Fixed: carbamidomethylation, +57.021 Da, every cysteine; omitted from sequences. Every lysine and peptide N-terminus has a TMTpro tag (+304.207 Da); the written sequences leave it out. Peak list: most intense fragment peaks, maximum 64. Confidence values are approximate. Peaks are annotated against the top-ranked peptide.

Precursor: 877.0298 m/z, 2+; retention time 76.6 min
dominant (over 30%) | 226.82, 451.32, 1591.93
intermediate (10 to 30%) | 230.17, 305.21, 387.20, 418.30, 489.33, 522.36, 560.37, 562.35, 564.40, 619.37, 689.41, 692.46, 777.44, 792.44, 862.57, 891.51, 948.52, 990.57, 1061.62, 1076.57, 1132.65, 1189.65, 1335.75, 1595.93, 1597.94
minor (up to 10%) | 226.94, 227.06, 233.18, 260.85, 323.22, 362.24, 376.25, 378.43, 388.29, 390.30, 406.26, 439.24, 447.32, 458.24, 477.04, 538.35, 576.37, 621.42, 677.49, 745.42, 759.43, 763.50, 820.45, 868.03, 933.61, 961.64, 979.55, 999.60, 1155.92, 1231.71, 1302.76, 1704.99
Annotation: 305.21: cleaved tag | 390.30: a1 | 418.30: b1 | 451.32: y1 | 489.33: b2 | 560.37: b3 | 564.40: y2 | 677.49: y3 | 689.41: b4 | 820.45: b5 | 868.03: prec-H2O++ | 933.61: y6 | 948.52: b7 | 1076.57: b8 | 1189.65: b9 | 1302.76: b10 | 1335.75: y10
Candidate: IAAEMGAQIIK (98%)
Monoisotopic mass: 1752.0465 Da; Matched intensity: 29%; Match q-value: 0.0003; Observed mass: 1752.045 Da

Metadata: The digest was prepared with trypsin. Note that the instrument was Orbitrap Fusion Lumos.